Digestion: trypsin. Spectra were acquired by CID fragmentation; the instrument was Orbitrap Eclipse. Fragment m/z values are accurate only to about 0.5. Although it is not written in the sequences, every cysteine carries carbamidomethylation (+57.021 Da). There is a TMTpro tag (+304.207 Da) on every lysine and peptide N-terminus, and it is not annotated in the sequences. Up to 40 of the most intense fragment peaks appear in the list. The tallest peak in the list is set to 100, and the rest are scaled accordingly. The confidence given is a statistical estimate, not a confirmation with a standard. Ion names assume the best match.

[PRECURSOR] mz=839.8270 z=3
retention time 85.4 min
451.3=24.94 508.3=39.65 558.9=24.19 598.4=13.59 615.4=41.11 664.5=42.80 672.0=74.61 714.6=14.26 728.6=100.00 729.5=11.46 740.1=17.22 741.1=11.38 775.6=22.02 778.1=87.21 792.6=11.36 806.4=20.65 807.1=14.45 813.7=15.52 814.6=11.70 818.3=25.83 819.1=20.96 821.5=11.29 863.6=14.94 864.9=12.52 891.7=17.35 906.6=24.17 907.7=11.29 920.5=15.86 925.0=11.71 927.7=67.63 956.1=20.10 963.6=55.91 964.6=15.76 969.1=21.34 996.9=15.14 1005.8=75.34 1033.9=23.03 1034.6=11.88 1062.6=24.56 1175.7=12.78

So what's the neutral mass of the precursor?
The value is 2516.459 Da, the product of (m/z − 1.00728) and 3.

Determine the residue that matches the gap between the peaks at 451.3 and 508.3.
The observed gap, 57.0, agrees with the residue mass of glycine (G), 57.0.

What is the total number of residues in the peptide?
Peptide length = 18 residues.

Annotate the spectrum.
mz,ion
451.3,y1
508.3,y2
664.5,y4
792.6,y5
906.6,y6
963.6,y7
1062.6,y8
1175.7,y9
558.9,b7++
615.4,b8++
672.0,b9++
728.6,b10++
778.1,b11++
806.4,b12++
927.7,b14++
956.1,b15++
1005.8,b16++
1033.9,b17++
907.7,y6 iso1
964.6,y7 iso1

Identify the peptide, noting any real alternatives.
DFLLGEHLLLVGNQGVGK
Estimated probability: 0.99

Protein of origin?
von Willebrand factor A domain-containing protein 8 (VWA8, A3KMH1), residues 770 to 787.

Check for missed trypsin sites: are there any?
No.

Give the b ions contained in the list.
b7, b8, b9, b10, b11, b12, b14, b15, b16 and b17.